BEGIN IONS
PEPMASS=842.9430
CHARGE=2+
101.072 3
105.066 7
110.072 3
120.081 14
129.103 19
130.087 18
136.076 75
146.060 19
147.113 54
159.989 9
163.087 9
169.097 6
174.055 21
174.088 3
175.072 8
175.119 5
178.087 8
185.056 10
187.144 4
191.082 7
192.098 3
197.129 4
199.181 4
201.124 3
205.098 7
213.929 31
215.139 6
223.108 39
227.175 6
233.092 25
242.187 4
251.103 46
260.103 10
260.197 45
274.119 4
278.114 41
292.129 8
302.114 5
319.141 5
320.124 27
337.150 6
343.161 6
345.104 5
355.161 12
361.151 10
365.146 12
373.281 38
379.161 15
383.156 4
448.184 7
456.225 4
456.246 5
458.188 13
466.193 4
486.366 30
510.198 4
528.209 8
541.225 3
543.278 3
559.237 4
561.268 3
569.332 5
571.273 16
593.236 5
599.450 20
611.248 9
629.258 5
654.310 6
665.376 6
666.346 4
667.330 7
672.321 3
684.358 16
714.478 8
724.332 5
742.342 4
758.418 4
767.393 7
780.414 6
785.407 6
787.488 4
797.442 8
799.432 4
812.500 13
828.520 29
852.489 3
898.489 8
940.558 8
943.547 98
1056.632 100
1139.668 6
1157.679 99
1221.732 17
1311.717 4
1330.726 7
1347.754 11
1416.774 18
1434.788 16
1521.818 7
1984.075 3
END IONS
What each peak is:
y9	1056.632
y10	1157.679
y8	943.547
Imm-Y	136.076
y1	147.113
b2	251.103
y2	260.197
int(SW(kyn))	278.114
a2	223.108
y3	373.281
y4	486.366
y7	828.520
b3-H2O	320.124
b2-H2O	233.092
y5	599.450
y1-H2O	129.103
y12-H2O	1416.774
y1-NH3	130.087
y12	1434.788
int(SW(kyn)T)	379.161
int(LDND)	458.188
int(SSW(kyn))	365.146
y11	1347.754
int(SW(kyn)-H2O)	260.103
int(SW(kyn)T-H2O)	361.151
b5-H2O	611.248
int(SS)	175.072
y6	714.478
int(W(kyn)T)	292.129
b4	528.209
y11-NH3	1330.726
y13	1521.818
int(IL)	227.175
y10-H2O	1139.668
int(LDN)	343.161
y11-H2O^2	665.376
int(TL)	215.139
int(DND)	345.104
int(NDIL)	456.246
b6-H2O	724.332
b5	629.258
y2-H2O	242.187
int(W(kyn)T-H2O)	274.119
int(TL-H2O)	197.129
int(IL-CO)	199.181
int(SSW(kyn)T)	466.193
int(TL-CO)	187.144
b4-H2O	510.198
b6	742.342
Match: YSSW(kyn)TLDNDILLIK
Certainty: highly likely
Modifications: oxidation to kynurenine on W4
Formula: C77H121N17O25
Calculated mass: 1683.8720 Da
Error: -0.3 ppm
Share of listed intensity explained: 73%
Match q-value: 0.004
Protein match: Anionic trypsin (Q29463)
Location: 99-112
Measured neutral mass: 1683.871 Da

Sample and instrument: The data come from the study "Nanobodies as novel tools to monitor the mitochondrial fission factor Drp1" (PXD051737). The sample analysed here came from Homo sapiens. Sample conditions: strain: HEK293; material: cell lysate pull-down (bound fraction); extract: nanotrap immunoprecipitation. Proteins were proteolysed with trypsin. The instrument in this experiment was Q Exactive HF. Fragments with a clear isotope pattern were recalculated as singly charged ions.